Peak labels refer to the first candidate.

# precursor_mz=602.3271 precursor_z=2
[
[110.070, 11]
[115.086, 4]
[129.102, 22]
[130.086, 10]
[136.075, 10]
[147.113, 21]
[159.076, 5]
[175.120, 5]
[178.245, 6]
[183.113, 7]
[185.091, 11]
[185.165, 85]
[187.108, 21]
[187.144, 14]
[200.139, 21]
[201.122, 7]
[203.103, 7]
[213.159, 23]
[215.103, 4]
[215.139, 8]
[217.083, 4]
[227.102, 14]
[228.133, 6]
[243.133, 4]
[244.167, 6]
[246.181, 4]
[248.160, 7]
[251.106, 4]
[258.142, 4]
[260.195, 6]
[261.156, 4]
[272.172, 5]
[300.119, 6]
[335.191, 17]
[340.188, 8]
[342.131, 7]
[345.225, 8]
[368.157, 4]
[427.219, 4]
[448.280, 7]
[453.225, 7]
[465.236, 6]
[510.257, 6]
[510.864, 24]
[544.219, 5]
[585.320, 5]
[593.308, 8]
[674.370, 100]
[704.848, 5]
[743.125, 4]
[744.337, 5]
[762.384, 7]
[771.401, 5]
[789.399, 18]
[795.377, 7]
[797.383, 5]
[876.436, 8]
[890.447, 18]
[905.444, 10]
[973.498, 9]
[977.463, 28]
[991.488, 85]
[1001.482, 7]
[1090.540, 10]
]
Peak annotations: 147.11 is y1 +K, 248.16 is y2 +T, 335.19 is y3 +S, 448.28 is y4 +I, 674.37 is y6 +PE, 789.40 is y7 +D, 890.45 is y8 +T, 991.49 is y9 +T, 213.16 is b2 +LV, 129.10 is y1-H2O, 130.09 is y1-NH3, 185.17 is a2, 183.11 is internal VT-H2O, 185.09 is internal TT-H2O, 201.12 is internal VT, 203.10 is internal TT, 215.14 is internal EI-CO, 217.08 is internal TD, 227.10 is internal PE, 243.13 is internal EI, 340.19 is internal PEI, 342.13 is internal DPE, 427.22 is internal PEIS
Sequences that fit: {"LVTTDPEISTK": "99%"}
Chemical formula: C52H90N12O20
Monoisotopic mass: 1202.6394 Da
Matched intensity: 60%
Bonds covered: 8 of 10
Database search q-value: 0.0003
Source protein: Nuclear migration protein nudC (g.17563, A0A1B6G6G7)
Precursor neutral mass: 1202.640 Da
Stretches of unproven order: L1-V2, P6-E7

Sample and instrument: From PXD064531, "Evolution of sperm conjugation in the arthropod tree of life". The sample: organism: Cuerna striata; material: spermatostyles (pooled from several males); extract: SDS-PAGE gel slice, in-gel tryptic digest; fraction: gel slice 3. Protease: trypsin. The measurements were made on Orbitrap Fusion Lumos.